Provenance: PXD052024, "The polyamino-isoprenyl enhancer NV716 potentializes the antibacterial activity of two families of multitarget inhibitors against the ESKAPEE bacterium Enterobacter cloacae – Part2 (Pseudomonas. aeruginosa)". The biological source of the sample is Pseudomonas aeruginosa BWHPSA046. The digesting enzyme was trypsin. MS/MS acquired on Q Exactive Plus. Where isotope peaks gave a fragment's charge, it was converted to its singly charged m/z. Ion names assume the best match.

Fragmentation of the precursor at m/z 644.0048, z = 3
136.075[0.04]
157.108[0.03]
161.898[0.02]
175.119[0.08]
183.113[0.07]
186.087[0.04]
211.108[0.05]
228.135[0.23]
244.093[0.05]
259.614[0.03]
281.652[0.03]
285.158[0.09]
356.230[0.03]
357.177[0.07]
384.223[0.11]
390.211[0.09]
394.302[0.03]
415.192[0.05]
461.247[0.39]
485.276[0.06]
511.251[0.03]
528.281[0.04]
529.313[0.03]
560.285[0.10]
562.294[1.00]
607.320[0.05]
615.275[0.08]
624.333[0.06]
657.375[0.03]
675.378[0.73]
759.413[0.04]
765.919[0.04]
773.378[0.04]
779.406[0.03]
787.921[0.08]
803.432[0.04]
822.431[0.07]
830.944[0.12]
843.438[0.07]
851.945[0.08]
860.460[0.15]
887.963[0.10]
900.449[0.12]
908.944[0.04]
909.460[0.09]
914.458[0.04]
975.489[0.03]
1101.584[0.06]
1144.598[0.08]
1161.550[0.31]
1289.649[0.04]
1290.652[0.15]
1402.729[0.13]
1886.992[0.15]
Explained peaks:
175.119  y1+
390.211  y3+
461.247  y4+
562.294  y5+
281.652  y5++
675.378  y6+
803.432  y7+
860.460  y8+
975.489  y9+
1161.550  y11+
1289.649  y12+
1402.729  y13+
851.945  y15++
228.135  b2+
357.177  b3+
528.281  b4+
157.108  y1-H2O+
657.375  y6-H2O+
843.438  y8-NH3+
900.449  y16-NH3++
211.108  b2-NH3+
511.251  b4-NH3+
624.333  b5-NH3+
186.087  int GQ
244.093  int NE
415.192  int NEK(+43.01)
Call: INEK(+43.01)IKGEDGQLTANTR
Match confidence: highly likely
Calculated monoisotopic mass: 1928.9916 Da; Mass error: +0.5 ppm; Bond coverage: 13 of 16; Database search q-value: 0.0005; From protein: DNA-directed RNA polymerase subunit beta' (rpoC, Q9HWC9)